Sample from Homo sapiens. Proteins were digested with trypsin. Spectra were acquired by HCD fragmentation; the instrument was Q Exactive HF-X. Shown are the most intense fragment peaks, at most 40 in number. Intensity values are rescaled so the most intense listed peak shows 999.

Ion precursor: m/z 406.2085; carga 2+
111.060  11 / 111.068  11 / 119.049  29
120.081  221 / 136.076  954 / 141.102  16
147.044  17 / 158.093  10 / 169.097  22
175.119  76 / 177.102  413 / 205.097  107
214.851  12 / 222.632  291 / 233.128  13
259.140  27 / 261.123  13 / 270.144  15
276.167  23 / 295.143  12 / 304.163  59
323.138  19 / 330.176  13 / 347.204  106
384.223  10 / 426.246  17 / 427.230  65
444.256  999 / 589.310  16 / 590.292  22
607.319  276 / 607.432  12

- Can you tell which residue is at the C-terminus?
  R = arginine.

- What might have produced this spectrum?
  1) GFYPATR, probability 99%

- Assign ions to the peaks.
  120.081 imm. F, 136.076 imm. Y, 141.102 internal PA-28, 158.093 y1-17, 169.097 internal PA, 175.119 y1, 177.102 a2, 205.097 b2, 222.632 y4^2, 233.128 internal YP-28, 259.140 y2-17, 261.123 internal YP, 270.144 internal PAT, 276.167 y2, 304.163 y5^2, 330.176 y3-17, 347.204 y3, 426.246 y4-18, 427.230 y4-17, 444.256 y4, 589.310 y5-18, 590.292 y5-17, 607.319 y5

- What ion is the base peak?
  The peak at m/z 444.256 comes from y4, that is, the last 4 residues (PATR), charge 1+.

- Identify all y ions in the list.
  y1, y2, y3, y4 and y5.